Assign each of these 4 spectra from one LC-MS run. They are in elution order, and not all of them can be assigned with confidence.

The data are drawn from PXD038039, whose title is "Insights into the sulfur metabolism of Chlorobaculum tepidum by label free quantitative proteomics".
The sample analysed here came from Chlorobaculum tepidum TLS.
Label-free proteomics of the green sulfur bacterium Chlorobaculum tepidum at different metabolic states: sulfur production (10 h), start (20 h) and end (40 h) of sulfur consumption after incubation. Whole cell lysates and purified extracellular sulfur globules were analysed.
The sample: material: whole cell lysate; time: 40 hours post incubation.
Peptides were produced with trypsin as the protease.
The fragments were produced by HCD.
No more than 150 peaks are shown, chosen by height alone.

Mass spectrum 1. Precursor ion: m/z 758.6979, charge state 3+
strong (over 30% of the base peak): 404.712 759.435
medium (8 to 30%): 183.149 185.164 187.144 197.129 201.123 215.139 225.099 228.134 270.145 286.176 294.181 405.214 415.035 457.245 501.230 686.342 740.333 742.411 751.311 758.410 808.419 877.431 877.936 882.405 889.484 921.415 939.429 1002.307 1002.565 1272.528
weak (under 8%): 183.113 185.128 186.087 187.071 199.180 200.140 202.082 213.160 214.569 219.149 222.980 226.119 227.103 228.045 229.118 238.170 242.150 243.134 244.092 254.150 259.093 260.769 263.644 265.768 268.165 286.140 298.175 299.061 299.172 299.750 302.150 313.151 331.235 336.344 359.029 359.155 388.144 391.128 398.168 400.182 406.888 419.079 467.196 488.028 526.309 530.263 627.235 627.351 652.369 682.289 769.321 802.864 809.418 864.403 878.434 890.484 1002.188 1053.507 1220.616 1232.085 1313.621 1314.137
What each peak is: {"186.087": "b2+", "202.082": "int(GGS)", "225.099": "b5-H2O++", "268.165": "int(TAL-H2O)", "286.176": "int(TAL)", "294.181": "y2+", "391.128": "int(GM[+15.9949]AD)", "457.245": "y3+", "467.196": "b5+", "682.289": "b8+", "742.411": "y6+", "751.311": "b9-H2O+", "769.321": "b9+", "864.403": "b10-H2O+", "882.405": "b10+", "889.484": "y7+", "890.484": "y7+ isotope", "921.415": "b11-H2O+", "939.429": "b11+", "1002.565": "y8+", "1272.528": "b14+"}
Possible sequences:
  ANSGHTGGSLGM[+15.9949]ADIFTALYFK (99%)
Cleavages seen: 11 of 21 | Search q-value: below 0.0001

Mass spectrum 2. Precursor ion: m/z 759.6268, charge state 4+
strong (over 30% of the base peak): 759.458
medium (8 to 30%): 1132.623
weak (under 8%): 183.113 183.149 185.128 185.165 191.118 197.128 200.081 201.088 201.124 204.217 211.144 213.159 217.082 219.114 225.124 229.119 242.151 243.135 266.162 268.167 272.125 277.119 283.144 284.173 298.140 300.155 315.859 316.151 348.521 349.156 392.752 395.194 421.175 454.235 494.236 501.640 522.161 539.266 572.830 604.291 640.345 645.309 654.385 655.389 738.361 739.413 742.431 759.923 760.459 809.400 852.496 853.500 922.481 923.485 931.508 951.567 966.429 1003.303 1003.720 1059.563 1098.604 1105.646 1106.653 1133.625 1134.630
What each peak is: {"183.113": "b2-H2O+", "201.124": "b2+", "266.162": "y2-H2O+", "284.173": "y2+", "494.236": "int(NELH)", "640.345": "y5+", "739.413": "y6+", "852.496": "y7+", "853.500": "y7+ isotope", "951.567": "y8+", "1098.604": "y9+"}
Possible sequences:
  VTEDTEQLKFNTAISEMM[+15.9949]VLVNELHK (75%)
  VTEDTEQLKFNTAISEM[+15.9949]MVLVNELHK (15%)

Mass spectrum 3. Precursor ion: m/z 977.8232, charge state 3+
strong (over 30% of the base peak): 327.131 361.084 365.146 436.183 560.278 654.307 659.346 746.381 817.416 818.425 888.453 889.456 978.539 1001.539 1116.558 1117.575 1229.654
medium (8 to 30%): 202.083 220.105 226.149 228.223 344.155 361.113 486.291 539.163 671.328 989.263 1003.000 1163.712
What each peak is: {"202.083": "b2+", "327.131": "int(PND)", "365.146": "b3+", "436.183": "b4+", "560.278": "y5+", "654.307": "int(PNDVID)", "659.346": "y6+", "746.381": "y7+", "817.416": "y8+", "818.425": "y8+ isotope", "888.453": "y9+", "889.456": "y9+ isotope", "1001.539": "y10+", "1116.558": "y11+", "1229.654": "y12+"}
Possible sequences:
  SNYAVVGLYFYPNDVIDIAASVNPSSR (90%)
Cleavages seen: 11 of 26 | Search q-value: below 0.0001

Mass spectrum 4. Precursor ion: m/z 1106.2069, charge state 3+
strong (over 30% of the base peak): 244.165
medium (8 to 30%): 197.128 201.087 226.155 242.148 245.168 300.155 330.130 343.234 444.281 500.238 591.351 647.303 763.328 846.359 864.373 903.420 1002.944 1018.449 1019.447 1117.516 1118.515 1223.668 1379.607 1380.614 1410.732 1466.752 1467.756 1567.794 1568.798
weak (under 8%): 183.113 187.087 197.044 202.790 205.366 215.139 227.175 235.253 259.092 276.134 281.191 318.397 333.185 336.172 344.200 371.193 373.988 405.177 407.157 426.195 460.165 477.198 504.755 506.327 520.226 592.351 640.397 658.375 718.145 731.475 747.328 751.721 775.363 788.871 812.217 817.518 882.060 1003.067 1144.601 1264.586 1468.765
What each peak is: {"197.128": "int(VP)", "201.087": "int(AE)", "215.139": "int(LT)", "226.155": "y2-H2O+", "227.175": "int(LL)", "242.148": "b3+", "244.165": "y2+", "245.168": "y2+ isotope", "259.092": "int(EE)", "276.134": "int(FQ)", "300.155": "int(VAE)", "330.130": "int(AEE)", "343.234": "y3+", "371.193": "b4+", "405.177": "int(EFQ)", "407.157": "int(DYQ)", "444.281": "y4+", "477.198": "int(AEEF)", "500.238": "b5+", "591.351": "y5+", "592.351": "y5+ isotope", "647.303": "b6+", "775.363": "b7+", "817.518": "y7+", "903.420": "b8+", "1018.449": "b9+", "1019.447": "b9+ isotope", "1117.516": "b10+", "1118.515": "b10+ isotope", "1223.668": "y10+", "1264.586": "b11+", "1379.607": "b12+", "1380.614": "b12+ isotope", "1466.752": "y13+", "1467.756": "y13+ isotope", "1468.765": "y13+ 2nd isotope", "1567.794": "y14+", "1568.798": "y14+ isotope"}
Possible sequences:
  AVAEEFQQDVFDWALTGGEDYQLLFTVPK (99%)
Cleavages seen: 18 of 28 | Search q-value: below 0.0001